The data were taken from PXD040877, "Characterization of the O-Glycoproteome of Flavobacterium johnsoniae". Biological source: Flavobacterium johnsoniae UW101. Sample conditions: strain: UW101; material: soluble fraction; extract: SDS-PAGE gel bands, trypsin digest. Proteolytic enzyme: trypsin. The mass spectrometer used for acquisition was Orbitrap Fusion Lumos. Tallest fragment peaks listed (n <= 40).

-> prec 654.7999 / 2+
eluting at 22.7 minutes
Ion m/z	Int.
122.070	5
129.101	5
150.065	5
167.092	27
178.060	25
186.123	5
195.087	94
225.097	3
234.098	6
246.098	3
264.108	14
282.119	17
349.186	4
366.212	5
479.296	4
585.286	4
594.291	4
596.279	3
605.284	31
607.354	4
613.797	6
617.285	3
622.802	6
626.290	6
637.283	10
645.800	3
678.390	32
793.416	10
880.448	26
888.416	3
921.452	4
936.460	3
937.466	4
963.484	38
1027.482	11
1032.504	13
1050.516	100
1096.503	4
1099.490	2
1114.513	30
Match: GHSM(ox)SDAQLYR(me2) (probable, 90%)
PTMs: oxidation on M4 and dimethylation on R11
Intensity explained: 77%
Bonds covered: 9 of 10
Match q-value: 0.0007
Order not shown by the fragments: Y10-R11
Matched peaks: y9-CH4SO 1050.516; b2 195.087; y8-CH4SO 963.484; y5 678.390; y9 1114.513; a2 167.092; y7 880.448; b3 282.119; b3-H2O 264.108; y8 1027.482; y6 793.416; parent-CH4SO^2 622.802; y10^2 626.290; y1-NH3 186.123; y2 366.212; y9-H2O 1096.503; y10-CH4SO^2 594.291; y3 479.296; y4 607.354; y2-NH3 349.186; parent-H2O^2 645.800; y10-H2O^2 617.285; internal HS 225.097